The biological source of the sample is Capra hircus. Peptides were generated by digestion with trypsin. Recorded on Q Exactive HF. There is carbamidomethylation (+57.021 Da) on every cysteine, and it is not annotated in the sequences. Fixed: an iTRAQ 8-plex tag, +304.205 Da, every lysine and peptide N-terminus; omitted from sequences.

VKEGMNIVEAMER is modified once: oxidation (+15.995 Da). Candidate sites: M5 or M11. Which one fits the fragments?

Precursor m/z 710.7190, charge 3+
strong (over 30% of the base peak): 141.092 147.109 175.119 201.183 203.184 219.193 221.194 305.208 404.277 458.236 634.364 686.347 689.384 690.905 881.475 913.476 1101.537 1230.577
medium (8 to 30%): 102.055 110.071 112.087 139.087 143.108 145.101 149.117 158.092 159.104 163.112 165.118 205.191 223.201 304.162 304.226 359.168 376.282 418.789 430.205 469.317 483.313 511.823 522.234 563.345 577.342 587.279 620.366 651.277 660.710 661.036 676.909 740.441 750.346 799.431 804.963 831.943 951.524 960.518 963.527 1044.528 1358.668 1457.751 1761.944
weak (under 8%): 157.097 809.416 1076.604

The site turns out to be M11: VKEGMNIVEAM(+15.99)ER. Putting the modification on M11 matches b5 2+ at 577.342, b6 2+ at 634.364 and b7 2+ at 690.905; putting it on M5 does not.

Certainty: very high, 99%
Annotated peaks: 634.364 b6 2+ | 404.277 b1 | 175.119 y1 | 686.347 y6-CH4SO | 1101.537 y10-CH4SO | 689.384 prec-CH4SO 3+ | 690.905 b7 2+ | 458.236 y4-CH4SO | 1230.577 y11-CH4SO | 587.279 y5-CH4SO | 483.313 b3 2+ | 418.789 b2 2+ | 511.823 b4 2+ | 799.431 y7-CH4SO | 376.282 a1 | 577.342 b5 2+ | 750.346 y6 | 304.162 y2 | 804.963 b9 2+ | 740.441 b8 2+ | 522.234 y4 | 651.277 y5 | 158.092 y1-NH3 | 112.087 imm(R-NH3) | 102.055 imm(E)